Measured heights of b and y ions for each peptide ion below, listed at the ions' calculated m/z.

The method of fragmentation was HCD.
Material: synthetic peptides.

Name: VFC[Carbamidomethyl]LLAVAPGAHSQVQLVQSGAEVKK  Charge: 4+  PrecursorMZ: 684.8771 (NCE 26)
147.113	4	y1
247.144	24	b2
275.208	4	y2
359.708	2	y7(2+)
374.276	3	y3
407.175	44	b3
423.738	4	y8(2+)
429.254	12	y12(3+)
473.272	6	y9(2+)
503.319	2	y4
520.259	14	b4
529.814	3	y10(2+)
574.356	2	y5
593.843	3	y11(2+)
618.832	2	b12(2+)
621.674	59	y18(3+)
631.377	9	y6
633.343	12	b5
643.377	1	y12(2+)
645.353	39	y19(3+)
678.376	22	y20(3+)
702.055	47	y21(3+)
704.380	15	b6
718.409	21	y7
739.750	36	y22(3+)
750.923	3	y14(2+)
775.911	1	b15(2+)
777.445	12	y23(3+)
803.448	6	b7
819.452	6	y15(2+)
830.788	15	y24(3+)
839.940	3	b16(2+)
846.468	31	y8
854.971	2	y16(2+)
874.486	4	b8
879.811	1	y25(3+)
883.481	6	y17(2+)
896.482	2	b17(2+)
932.008	100	y18(2+)
945.536	12	y9
967.526	49	y19(2+)
1017.061	26	y20(2+)
1052.579	29	y21(2+)
1058.620	4	y10
1109.121	14	y22(2+)
1165.663	2	y23(2+)
1186.679	2	y11

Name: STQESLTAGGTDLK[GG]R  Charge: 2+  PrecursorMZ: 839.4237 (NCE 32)
175.119	12	y1
189.087	5	b2
317.146	7	b3
417.257	4	y2
446.188	12	b4
530.341	23	y3
533.220	6	b5
645.368	6	y4
646.304	2	b6
746.416	8	y5
747.352	3	b7
803.437	20	y6
860.458	87	y7
931.496	69	y8
1032.543	100	y9
1145.627	31	y10
1232.659	43	y11
1361.702	21	y12
1489.760	2	y13

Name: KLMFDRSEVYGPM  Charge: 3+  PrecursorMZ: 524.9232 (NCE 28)
150.058	5	y1
247.111	33	y2
304.133	9	y3
467.196	1	y4
504.253	7	b8(2+)
553.787	18	b9(2+)
635.322	13	b5
663.829	100	b11(2+)
712.356	2	b12(2+)
1106.566	1	b9

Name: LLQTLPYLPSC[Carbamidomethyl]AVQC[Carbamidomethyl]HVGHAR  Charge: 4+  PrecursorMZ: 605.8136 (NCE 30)
175.119	3	y1
227.175	4	b2
246.156	2	y2
355.234	3	b3
383.215	2	y3
418.701	2	y7(2+)
440.236	13	y4
456.282	6	b4
482.730	2	y8(2+)
493.563	52	y13(3+)
531.258	3	y14(3+)
532.264	4	y9(2+)
539.305	6	y5
567.783	7	y10(2+)
569.366	13	b5
617.963	3	y16(3+)
647.798	16	y11(2+)
666.419	5	b6
676.364	4	y6
691.314	24	y12(2+)
739.841	100	y13(2+)
796.383	7	y14(2+)
829.482	8	b7
836.394	7	y7
877.914	2	y15(2+)
926.441	4	y16(2+)
964.453	9	y8
1063.521	3	y9
1134.558	2	y10